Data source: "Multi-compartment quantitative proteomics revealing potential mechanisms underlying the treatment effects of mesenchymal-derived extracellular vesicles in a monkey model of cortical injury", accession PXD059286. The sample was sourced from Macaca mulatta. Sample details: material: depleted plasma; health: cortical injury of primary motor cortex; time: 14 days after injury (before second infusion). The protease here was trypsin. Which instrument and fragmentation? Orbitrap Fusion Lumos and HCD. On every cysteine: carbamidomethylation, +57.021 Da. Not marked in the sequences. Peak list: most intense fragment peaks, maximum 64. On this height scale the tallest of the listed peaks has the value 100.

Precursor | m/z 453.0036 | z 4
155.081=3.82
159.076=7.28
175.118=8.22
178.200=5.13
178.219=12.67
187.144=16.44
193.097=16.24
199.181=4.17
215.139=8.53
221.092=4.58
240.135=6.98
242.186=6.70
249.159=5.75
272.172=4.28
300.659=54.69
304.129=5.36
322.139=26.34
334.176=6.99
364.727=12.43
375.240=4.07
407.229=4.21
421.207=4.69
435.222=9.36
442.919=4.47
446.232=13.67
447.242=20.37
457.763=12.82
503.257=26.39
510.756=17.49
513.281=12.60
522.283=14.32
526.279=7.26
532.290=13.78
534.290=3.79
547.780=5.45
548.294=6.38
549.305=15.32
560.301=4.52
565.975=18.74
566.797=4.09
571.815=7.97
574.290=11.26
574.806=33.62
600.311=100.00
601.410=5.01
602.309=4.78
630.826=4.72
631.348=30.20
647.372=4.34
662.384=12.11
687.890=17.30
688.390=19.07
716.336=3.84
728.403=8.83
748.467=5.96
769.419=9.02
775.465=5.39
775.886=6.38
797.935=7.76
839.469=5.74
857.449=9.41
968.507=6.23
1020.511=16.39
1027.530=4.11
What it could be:
1. ITGYIIKYEKPGSSPR (very high, 99%)
Modified residues: none; Chemical formula: C83H133N21O24; Calculated monoisotopic mass: 1807.9832 Da; Intensity explained: 72%; Cleavages seen: 13 of 15; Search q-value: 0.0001; Protein match: Fibronectin (FN1, G7N8U7)
Peak annotations:
- 175.12: y1
- 272.17: y2
- 446.23: y4
- 503.26: y5
- 600.31: y6
- 300.66: y6 2+
- 728.40: y7
- 857.45: y8
- 1020.51: y9
- 510.76: y9 2+
- 574.81: y10 2+
- 631.35: y11 2+
- 687.89: y12 2+
- 797.94: y14 2+
- 532.29: y14 3+
- 565.98: y15 3+
- 215.14: b2
- 435.22: b4
- 769.42: b14 2+
- 513.28: b14 3+
- 187.14: a2
- 407.23: a4
- 155.08: int. PG
- 159.08: int. TG
- 193.10: int. GY-CO
- 221.09: int. GY
- 242.19: int. IK
- 304.13: int. TGY-H2O
- 322.14: int. TGY
- 334.18: int. GYI
- 421.21: int. KYE
- 534.29: int. IKYE
- 549.31: int. KYEK
- 688.39: y12 2+ 13C